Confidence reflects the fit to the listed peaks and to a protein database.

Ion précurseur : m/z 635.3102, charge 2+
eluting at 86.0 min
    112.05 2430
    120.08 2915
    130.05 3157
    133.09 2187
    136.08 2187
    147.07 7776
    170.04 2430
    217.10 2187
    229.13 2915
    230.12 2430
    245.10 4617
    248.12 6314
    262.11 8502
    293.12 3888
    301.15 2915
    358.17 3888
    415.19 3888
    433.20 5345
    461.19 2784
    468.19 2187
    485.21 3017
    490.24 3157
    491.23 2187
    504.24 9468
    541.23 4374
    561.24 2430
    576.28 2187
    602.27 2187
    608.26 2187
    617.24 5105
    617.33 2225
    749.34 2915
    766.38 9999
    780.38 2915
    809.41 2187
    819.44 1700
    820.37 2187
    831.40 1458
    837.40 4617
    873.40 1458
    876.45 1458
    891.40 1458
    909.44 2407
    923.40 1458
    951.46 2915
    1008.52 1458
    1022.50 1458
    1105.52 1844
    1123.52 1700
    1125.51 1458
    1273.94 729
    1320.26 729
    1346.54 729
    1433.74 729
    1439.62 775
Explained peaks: y(1) 147.07; y(2) 248.12; y(5) 433.20; y(6) 504.24; y(7) 617.33; y(8) 780.38; y(9) 909.44; y(10) 1008.52; b(2) 262.11; b(6) 766.38; b(7) 837.40; b(9) 951.46; b(10) 1022.50; y(2)-H2O 230.12; y(3)-H2O 301.15; y(4)-H2O 358.17; y(5)-H2O 415.19; y(9)-H2O 891.40; b(6)-NH3 749.34; b(7)-NH3 820.37; b(11)-H2O 1105.52; immonium F 120.08; immonium Y 136.08
Proposed peptide: FNVEYIAGGATQ
Posterior probability: 0.99
Modified residues: none; Monoisotopic mass: 1268.6037 Da; Mass error: +1.7 ppm; Backbone bonds with an ion: 9 of 11; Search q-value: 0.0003; Residues whose order the peaks leave open: F1-N2

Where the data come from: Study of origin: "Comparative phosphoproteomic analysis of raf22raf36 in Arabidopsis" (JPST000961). Sample from Arabidopsis thaliana. The sample was digested using trypsin. Source instrument: TripleTOF 5600.